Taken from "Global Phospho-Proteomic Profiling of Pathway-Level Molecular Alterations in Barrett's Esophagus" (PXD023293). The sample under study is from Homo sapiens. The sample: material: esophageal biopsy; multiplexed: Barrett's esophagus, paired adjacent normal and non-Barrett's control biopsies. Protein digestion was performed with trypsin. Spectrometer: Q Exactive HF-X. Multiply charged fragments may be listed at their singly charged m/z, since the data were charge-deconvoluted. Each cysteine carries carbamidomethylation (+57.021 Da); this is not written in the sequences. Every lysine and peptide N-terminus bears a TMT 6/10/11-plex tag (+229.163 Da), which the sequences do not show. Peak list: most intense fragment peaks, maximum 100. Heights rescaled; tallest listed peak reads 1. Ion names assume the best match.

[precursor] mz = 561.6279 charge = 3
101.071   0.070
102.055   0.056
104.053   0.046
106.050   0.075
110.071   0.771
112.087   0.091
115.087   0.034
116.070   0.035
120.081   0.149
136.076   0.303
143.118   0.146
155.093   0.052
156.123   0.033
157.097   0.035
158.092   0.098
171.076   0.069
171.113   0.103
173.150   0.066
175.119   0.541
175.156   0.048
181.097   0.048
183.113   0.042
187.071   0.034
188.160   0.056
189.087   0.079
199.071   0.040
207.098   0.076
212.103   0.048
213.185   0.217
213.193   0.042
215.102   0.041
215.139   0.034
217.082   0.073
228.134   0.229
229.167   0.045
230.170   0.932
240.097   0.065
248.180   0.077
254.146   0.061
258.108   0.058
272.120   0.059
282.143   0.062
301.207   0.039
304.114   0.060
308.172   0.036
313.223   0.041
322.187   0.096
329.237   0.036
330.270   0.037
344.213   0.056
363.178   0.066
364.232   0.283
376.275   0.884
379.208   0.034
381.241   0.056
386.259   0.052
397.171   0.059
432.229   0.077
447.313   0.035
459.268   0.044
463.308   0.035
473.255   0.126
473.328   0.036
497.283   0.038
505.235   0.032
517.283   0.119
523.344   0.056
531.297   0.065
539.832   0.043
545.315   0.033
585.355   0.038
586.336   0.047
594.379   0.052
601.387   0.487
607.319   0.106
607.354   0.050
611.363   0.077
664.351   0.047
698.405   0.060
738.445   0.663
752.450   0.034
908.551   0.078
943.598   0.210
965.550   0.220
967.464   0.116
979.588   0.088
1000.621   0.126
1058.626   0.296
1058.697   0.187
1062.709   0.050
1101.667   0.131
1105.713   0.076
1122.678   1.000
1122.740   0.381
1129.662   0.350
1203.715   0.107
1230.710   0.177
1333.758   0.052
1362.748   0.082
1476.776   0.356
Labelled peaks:
106.050 y1 +S
207.098 y2 +T
344.213 b1 +N
473.255 b2 +E
586.336 b3 +L
943.598 b4 +K
1000.621 b5 +G
1129.662 b6 +E
1230.710 b7 +T
1476.776 b9 +MD
189.087 y2-H2O
304.114 y3-H2O
1101.667 a6
102.055 imm(E)
104.053 imm(M)
230.170 intact tag
First choice: NELKGETMDTS [0.90]
Mods: only the fixed ones
Elemental formula: C64[13C]8H121N15[15N]2O26S
Monoisotopic mass: 1681.8598 Da
Bonds covered: 9 of 10
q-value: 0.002
Protein match: RuvB-like 2 (RUVBL2, Q9Y230)
Residues: 453-463
Organism: Homo sapiens
Neutral mass: 1681.862 Da
Specificity: one end was not made by the enzyme
Order not shown by the fragments: M8-D9